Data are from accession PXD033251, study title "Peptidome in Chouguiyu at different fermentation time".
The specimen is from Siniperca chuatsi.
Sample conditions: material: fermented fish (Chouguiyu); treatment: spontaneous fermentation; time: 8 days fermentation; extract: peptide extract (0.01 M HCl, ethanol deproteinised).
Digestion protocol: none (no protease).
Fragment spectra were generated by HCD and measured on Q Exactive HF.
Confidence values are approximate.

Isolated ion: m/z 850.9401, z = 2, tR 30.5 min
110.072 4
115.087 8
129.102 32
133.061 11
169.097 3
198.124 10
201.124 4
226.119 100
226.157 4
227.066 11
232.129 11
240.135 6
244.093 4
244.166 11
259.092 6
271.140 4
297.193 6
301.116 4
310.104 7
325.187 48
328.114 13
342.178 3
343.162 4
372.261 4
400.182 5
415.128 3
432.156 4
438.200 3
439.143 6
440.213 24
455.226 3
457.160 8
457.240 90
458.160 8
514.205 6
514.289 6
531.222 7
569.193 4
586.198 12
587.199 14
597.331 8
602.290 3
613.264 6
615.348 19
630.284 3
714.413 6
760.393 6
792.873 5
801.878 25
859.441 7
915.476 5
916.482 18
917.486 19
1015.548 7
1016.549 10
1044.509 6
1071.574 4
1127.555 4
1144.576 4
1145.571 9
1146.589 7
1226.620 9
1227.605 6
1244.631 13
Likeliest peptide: VGNEMVTKGQTVPQVN (prob. 99%)
Matched intensity: 43%
Order not shown by the fragments: V1-N3, T7-K8, G9-Q10, P13-Q14
Annotation: y1 = 133.06, y2 = 232.13, y4 = 457.24, y10 = 1071.57, b3 = 271.14, b4 = 400.18, b5 = 531.22, b6 = 630.28, b8 = 859.44, b10 = 1044.51, b11 = 1145.57, b12 = 1244.63, y3-H2O = 342.18, y3-NH3 = 343.16, y4-NH3 = 440.21, b6-NH3 = 613.26, b11-H2O = 1127.56, b12-H2O = 1226.62, b12-NH3 = 1227.61, a2 = 129.10, GNE internal = 301.12, VPQ internal = 325.19, GNEM internal = 432.16